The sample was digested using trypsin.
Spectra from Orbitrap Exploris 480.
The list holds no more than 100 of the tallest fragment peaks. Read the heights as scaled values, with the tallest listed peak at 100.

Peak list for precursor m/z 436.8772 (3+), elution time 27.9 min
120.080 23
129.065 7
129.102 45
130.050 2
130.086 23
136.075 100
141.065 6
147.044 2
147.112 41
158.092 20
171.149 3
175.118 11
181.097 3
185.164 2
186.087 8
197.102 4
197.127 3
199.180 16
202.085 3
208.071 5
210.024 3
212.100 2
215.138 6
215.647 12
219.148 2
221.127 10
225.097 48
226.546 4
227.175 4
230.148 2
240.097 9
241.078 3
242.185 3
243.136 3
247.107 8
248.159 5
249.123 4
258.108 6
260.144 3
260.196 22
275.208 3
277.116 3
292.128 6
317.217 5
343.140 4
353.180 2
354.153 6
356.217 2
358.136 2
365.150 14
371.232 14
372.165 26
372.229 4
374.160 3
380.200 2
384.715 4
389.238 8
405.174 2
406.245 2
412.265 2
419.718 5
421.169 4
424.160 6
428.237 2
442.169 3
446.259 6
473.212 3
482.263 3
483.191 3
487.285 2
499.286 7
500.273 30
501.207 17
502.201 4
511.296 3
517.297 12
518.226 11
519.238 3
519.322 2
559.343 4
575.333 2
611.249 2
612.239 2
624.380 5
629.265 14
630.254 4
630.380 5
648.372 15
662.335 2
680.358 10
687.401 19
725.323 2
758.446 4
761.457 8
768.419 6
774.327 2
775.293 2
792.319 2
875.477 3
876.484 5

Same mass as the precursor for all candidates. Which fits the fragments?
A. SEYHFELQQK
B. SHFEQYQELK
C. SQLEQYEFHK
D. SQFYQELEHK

Chosen: B (SHFEQYQELK).

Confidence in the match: 99%
Explained peaks:
147.11,y1 +K
260.20,y2 +L
389.24,y3 +E
517.30,y4 +Q
680.36,y5 +Y
225.10,b2 +SH
372.17,b3 +F
501.21,b4 +E
629.27,b5 +Q
129.10,y1-18
130.09,y1-17
242.19,y2-18
499.29,y4-18
500.27,y4-17
354.15,b3-18
611.25,b5-18
612.24,b5-17
197.10,a2
473.21,a4
240.10,internal-EQ-18
249.12,internal-FE-28
258.11,internal-EQ
277.12,internal-FE
292.13,internal-QY
405.17,internal-FEQ
421.17,internal-EQY
120.08,Imm-F
136.08,Imm-Y